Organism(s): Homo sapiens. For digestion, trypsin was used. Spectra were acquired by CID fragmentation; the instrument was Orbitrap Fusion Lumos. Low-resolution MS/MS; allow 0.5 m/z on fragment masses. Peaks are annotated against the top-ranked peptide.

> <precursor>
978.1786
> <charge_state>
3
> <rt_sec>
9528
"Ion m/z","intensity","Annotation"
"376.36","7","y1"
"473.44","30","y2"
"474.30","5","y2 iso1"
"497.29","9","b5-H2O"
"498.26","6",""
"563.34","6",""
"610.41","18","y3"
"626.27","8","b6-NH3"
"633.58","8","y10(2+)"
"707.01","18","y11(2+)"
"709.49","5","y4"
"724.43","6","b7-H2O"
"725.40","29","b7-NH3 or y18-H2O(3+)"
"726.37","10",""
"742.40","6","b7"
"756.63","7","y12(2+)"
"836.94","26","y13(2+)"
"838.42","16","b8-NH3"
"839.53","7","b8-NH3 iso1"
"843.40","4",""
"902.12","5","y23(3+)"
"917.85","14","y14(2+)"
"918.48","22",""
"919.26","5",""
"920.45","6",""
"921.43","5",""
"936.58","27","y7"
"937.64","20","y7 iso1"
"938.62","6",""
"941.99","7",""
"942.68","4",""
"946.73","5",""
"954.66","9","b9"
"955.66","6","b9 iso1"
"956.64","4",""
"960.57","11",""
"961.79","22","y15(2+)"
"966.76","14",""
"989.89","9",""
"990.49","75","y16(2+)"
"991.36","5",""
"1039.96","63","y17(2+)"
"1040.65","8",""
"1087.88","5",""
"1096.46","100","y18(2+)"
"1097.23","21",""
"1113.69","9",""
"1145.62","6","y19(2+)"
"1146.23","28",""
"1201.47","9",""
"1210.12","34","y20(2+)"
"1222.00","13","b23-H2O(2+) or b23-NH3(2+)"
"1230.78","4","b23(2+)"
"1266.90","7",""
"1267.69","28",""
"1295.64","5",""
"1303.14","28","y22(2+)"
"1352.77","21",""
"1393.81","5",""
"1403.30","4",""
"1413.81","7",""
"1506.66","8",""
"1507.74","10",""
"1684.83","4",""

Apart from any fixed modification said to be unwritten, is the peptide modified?
Yes. The peptide carries the following: carbamidomethylation on C13 and a TMT 6/10/11-plex tag on K25.

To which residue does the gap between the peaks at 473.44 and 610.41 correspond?
The residue mass of histidine (H) is 137.06, which matches the gap of 136.97.

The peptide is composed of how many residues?
It contains 25 residues.

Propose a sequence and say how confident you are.
QTVADQVLVGSYC(cam)VFSNQGGLVHPK(tmt)
Match confidence: confident, 99%
Alternatives: none found

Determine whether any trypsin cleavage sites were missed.
Missed sites: 0.